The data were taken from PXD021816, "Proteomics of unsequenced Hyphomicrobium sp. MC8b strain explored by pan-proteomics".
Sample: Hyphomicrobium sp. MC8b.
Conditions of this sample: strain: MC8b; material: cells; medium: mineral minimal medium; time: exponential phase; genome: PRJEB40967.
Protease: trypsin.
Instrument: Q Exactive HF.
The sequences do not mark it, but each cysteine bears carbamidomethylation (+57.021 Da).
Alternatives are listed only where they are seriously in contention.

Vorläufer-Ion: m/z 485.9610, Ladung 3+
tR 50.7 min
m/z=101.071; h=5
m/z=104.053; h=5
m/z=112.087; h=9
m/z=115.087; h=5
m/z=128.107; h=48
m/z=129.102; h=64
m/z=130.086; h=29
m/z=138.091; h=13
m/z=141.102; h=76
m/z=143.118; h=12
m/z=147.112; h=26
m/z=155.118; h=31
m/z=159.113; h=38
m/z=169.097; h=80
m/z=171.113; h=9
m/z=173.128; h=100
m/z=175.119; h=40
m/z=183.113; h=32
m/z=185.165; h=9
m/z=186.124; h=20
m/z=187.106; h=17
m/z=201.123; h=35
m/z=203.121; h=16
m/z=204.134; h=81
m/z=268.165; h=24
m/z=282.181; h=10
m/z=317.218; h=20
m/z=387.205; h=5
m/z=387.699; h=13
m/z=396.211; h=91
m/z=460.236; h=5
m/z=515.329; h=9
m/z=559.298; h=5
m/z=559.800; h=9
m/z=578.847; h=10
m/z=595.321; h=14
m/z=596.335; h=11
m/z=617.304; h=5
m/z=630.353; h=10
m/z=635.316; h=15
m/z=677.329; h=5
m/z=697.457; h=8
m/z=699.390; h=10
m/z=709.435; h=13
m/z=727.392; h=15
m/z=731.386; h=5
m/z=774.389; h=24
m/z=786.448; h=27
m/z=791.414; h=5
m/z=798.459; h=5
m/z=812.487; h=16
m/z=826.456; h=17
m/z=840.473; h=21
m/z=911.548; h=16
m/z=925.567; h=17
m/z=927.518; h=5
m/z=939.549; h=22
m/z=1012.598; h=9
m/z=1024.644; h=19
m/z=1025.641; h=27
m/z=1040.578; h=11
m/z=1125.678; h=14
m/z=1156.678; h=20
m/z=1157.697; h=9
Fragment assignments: 104.053 [Imm-M], 112.087 [Imm-R-17], 129.102 [y1-18], 130.086 [y1-17], 147.112 [y1], 159.113 [y3^2], 173.128 [a2], 183.113 [b2-18], 186.124 [y2-18], 187.106 [y2-17], 201.123 [b2], 204.134 [y2], 268.165 [int(PGI)], 282.181 [b3-18], 317.218 [y3], 460.236 [int(MTAR)], 578.847 [y11^2], 697.457 [y7], 1025.641 [y10], 1156.678 [y11]
Potential peptides:
1. VTVMTARPGILIGK	very high
Modifications: none
Theoretical neutral mass: 1454.8643 Da
Precursor error: -2.2 ppm
Intensity explained: 42%
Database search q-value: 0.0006
Protein: Small ribosomal subunit protein uS3 (rpsC, A0A1I7NCT6)
Protein positions: 66-79
Precursor neutral mass: 1454.861 Da